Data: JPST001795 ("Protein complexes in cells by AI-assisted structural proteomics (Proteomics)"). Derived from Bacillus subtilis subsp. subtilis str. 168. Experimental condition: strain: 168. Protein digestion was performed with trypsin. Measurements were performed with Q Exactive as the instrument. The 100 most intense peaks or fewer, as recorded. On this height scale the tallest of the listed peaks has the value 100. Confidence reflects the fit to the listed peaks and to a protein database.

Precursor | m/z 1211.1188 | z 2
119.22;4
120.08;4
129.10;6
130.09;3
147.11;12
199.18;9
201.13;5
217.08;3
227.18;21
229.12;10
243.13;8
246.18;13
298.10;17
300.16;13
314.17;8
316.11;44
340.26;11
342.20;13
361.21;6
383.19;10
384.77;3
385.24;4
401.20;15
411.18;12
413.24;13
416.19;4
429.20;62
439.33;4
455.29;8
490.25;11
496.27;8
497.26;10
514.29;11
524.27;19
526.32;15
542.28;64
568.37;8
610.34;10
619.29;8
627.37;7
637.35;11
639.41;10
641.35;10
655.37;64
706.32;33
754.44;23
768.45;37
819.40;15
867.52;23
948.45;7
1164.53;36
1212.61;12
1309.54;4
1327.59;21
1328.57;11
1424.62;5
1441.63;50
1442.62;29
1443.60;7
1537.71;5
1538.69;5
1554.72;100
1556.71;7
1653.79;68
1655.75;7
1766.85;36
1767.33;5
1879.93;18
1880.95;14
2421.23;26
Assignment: EADLILLVLNYSEELSEEDVK 0.99
Modifications: none
Formula: C107H173N23O40
Calculated mass: 2420.2210 Da
Precursor error: +0.8 ppm
Intensity explained: 75%
Backbone bonds with an ion: 17 of 20
Protein match: tRNA modification GTPase MnmE (mnmE, P25811)
Labelled peaks:
* 1554.72 = y13
* 1653.79 = y14
* 655.37 = b6
* 542.28 = b5
* 429.20 = b4
* 1441.63 = y12
* 316.11 = b3
* 768.45 = b7
* 1164.53 = y10
* 706.32 = y6
* 2421.23 = precursor
* 867.52 = b8
* 227.18 = LI internal
* 1327.59 = y11
* 524.27 = b5-H2O
* 298.10 = b3-H2O
* 401.20 = a4
* 819.40 = y7
* 246.18 = y2
* 413.24 = ADLI internal
* 300.16 = ADL internal
* 342.20 = DLI internal
* 147.11 = y1
* 411.18 = b4-H2O
* 637.35 = b6-H2O
* 514.29 = a5
* 340.26 = LIL internal
* 490.25 = y4
* 229.12 = DL internal
* 199.18 = LI-CO internal
* 619.29 = y5
* 455.29 = DLIL internal
* 243.13 = EL internal
* 948.45 = y8
* 627.37 = a6
* 361.21 = y3
* 129.10 = y1-H2O
* 201.13 = LS internal
* 439.33 = ILLV internal
* 130.09 = y1-NH3